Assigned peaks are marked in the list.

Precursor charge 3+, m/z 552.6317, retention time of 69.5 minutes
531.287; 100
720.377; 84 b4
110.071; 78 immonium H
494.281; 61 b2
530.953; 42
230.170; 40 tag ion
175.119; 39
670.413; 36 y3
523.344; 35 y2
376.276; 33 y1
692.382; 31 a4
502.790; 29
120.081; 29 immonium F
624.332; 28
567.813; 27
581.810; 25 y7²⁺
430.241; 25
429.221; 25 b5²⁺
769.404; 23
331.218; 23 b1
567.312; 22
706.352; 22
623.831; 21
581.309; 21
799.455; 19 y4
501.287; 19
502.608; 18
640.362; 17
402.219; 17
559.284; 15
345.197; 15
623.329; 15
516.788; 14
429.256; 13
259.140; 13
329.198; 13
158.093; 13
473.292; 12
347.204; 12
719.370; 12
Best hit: [TMT6plex]-TYPEHEFFK[TMT6plex]
How sure: secure
Mods: a TMT 6/10/11-plex tag on the N-terminus and a TMT 6/10/11-plex tag on K9; Calculated mass: 1654.8761 Da; Precursor error: -1.7 ppm; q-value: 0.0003; Source protein: Ecotropic viral integration site 5 like (Evi5l, H3BKQ3); Protein's organism: Mus musculus

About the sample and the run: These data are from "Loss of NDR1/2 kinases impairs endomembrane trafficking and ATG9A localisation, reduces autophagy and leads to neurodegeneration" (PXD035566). The sample was taken from Mus musculus. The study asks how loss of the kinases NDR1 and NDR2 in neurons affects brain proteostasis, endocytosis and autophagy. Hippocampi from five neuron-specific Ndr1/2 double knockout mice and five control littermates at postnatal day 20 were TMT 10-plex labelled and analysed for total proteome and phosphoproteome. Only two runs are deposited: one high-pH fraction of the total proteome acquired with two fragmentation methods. Experimental condition: strain: C57BL/6J background; material: hippocampus; time: postnatal day 20; extract: total proteome (phospho-enrichment flow-through), high-pH reversed-phase fraction; tmt mix: 5 control and 5 Ndr1/2 double knockout hippocampi; fraction: high-pH fraction 4. The peptides result from digestion with trypsin. Acquired on Orbitrap Eclipse with HCD.